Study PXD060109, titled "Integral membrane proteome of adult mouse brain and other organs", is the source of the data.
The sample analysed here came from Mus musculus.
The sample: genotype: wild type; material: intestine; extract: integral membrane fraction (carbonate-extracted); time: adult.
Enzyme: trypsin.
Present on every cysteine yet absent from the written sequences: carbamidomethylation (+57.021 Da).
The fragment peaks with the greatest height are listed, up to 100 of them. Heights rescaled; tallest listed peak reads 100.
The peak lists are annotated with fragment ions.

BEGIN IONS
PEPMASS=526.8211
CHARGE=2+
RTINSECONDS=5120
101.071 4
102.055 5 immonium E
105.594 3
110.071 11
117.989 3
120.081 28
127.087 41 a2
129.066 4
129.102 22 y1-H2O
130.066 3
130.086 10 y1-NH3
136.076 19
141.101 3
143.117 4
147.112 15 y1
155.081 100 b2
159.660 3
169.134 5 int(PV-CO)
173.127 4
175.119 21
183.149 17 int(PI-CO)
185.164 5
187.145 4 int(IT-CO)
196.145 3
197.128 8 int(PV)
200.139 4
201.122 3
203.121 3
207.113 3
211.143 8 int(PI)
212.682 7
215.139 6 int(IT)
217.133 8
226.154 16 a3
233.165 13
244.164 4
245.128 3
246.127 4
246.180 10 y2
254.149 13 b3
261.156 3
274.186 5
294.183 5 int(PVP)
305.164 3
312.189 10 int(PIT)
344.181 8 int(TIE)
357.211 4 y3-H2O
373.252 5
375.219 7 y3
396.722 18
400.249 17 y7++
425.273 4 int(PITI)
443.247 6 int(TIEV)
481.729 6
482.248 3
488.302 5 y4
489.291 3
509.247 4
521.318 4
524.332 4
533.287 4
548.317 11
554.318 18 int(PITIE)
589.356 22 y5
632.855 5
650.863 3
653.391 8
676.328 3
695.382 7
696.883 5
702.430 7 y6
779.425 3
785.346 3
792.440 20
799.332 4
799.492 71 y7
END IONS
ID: GPVPITIEVK (prob. 0.99)
Mods: none | Elemental formula: C49H85N11O14 | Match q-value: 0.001 | Precursor neutral mass: 1051.628 Da | Specificity: one end was not made by the enzyme